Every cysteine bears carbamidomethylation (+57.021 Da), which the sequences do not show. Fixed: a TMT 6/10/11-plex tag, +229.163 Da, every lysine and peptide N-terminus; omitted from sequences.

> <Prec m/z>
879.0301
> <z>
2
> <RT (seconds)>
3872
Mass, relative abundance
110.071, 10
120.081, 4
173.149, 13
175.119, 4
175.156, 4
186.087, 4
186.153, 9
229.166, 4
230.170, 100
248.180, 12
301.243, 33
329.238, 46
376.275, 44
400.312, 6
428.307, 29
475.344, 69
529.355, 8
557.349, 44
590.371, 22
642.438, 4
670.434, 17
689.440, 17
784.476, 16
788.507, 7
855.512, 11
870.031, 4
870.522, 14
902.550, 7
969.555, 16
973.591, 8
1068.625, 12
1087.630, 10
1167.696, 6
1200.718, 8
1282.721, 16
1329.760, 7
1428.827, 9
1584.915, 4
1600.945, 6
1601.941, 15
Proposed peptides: {"VVELNANVVDVK": "99%"}
PTMs: only the fixed ones
Precursor error: -2.5 ppm
Intensity explained: 88%
Backbone bonds with an ion: 11 of 11
Order taken from the database: none
Labelled peaks: internal NA 186.087 | cleaved tag 230.170 | a_1 301.243 | b_1 329.238 | y_1 376.275 | a_2 400.312 | b_2 428.307 | y_2 475.344 | a_3 529.355 | b_3 557.349 | y_3 590.371 | a_4 642.438 | b_4 670.434 | y_4 689.440 | b_5 784.476 | y_5 788.507 | b_6 855.512 | precursor-H2O++ 870.031 | precursor-NH3++ 870.522 | y_6 902.550 | b_7 969.555 | y_7 973.591 | b_8 1068.625 | y_8 1087.630 | b_9 1167.696 | y_9 1200.718 | b_10 1282.721 | y_10 1329.760 | y_11 1428.827

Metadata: Protease: trypsin. Instrument and fragmentation method: Q Exactive, HCD.